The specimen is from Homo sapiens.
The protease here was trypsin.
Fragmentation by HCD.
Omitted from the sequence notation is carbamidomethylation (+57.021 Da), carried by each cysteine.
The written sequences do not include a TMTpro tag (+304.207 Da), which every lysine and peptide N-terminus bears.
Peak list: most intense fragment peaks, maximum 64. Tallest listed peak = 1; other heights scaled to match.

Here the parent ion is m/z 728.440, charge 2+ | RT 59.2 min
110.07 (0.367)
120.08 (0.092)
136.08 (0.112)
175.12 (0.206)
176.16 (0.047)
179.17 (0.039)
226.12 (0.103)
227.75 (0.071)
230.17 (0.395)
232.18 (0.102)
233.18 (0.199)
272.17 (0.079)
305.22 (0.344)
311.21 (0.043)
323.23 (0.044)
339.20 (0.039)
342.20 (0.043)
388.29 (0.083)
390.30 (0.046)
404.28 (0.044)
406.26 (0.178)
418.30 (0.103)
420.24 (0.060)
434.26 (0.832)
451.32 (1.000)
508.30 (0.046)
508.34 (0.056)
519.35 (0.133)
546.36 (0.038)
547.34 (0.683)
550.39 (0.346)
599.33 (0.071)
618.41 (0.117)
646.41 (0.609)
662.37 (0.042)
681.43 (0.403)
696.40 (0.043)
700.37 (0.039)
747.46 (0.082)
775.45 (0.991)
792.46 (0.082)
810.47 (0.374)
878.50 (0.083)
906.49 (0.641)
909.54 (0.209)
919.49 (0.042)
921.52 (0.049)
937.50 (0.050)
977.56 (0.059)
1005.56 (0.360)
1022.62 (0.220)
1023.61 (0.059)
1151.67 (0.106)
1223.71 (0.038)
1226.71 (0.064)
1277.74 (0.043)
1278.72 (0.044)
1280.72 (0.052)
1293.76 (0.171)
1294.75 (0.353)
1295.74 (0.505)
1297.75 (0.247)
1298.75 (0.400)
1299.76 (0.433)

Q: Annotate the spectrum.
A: y1 = 451.32 | y2 = 550.39 | y3 = 681.43 | y4 = 810.47 | y5 = 909.54 | y6 = 1022.62 | b1 = 434.26 | b2 = 547.34 | b3 = 646.41 | b4 = 775.45 | b5 = 906.49 | b6 = 1005.56 | y4-H2O = 792.46 | a1 = 406.26 | a2 = 519.35 | a3 = 618.41 | a4 = 747.46 | a5 = 878.50 | a6 = 977.56 | internal LVE = 342.20 | whole tag = 305.22

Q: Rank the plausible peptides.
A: ELVEMVK
Probability correct: 0.99

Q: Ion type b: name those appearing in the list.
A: b1, b2, b3, b4, b5 and b6.